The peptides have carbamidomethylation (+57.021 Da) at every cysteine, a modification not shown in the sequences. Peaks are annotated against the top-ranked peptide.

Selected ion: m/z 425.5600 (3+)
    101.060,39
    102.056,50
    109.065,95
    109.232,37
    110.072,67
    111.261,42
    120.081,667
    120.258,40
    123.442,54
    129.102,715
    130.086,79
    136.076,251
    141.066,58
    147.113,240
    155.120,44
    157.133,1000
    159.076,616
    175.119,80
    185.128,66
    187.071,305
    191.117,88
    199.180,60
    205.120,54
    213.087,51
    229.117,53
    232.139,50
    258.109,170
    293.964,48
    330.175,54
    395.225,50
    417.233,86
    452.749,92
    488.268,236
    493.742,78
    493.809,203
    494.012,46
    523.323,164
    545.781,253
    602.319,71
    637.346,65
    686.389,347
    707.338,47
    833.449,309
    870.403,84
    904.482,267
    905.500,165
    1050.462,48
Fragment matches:
y1+ +K: 147.113
y3+ +TF: 395.225
y4+ +K: 523.323
y5+ +Y: 686.389
y6+ +F: 833.449
y6++: 417.233
y7+ +A: 904.482
y7++: 452.749
y8++ +A: 488.268
y9++ +D: 545.781
y10++ +L: 602.319
b2+ +AL: 185.128
y1-H2O+: 129.102
y1-NH3+: 130.086
a2+: 157.133
int DA-CO: 159.076
int DA: 187.071
int LD: 229.117
int DAA: 258.109
immonium F: 120.081
immonium Y: 136.076
Candidate sequences:
1. ALDAAFYKTFK 90%
Formula: C62H91N13O16
Monoisotopic mass: 1273.6707 Da
Precursor mass error: -9.8 ppm
Cleavages seen: 9 of 10
Protein match: RNA-binding protein RO60 (RO60, P10155)
Residues: 352-362
Taxon: Homo sapiens
Precursor neutral mass: 1273.658 Da
Residues whose order the peaks leave open: T9-F10

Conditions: organism=Homo sapiens. Conditions of this sample: clinical group: acute myeloid leukemia; method: Q Exactive LC-MS/MS. Digestion of the proteins employed trypsin. Ion dissociation was performed by HCD.